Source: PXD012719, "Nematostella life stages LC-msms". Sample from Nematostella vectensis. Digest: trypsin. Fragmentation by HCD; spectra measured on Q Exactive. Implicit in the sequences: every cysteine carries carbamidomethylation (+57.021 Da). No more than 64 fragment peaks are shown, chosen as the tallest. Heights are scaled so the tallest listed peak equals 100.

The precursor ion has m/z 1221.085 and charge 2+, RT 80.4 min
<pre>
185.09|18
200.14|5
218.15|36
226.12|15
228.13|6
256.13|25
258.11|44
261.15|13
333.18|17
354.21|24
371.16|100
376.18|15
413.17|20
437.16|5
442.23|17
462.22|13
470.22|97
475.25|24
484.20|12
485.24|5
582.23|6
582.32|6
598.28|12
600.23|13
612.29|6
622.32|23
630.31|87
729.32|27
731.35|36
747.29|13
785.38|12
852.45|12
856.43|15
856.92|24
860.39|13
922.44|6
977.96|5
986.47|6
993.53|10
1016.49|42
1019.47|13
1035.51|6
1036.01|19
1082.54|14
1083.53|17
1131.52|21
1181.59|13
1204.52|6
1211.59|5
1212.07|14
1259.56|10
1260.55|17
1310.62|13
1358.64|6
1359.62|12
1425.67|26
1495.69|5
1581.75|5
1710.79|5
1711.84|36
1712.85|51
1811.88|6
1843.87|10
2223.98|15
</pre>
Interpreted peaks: none made
Proposed sequence: no reliable match
Neutral mass: 2440.155 Da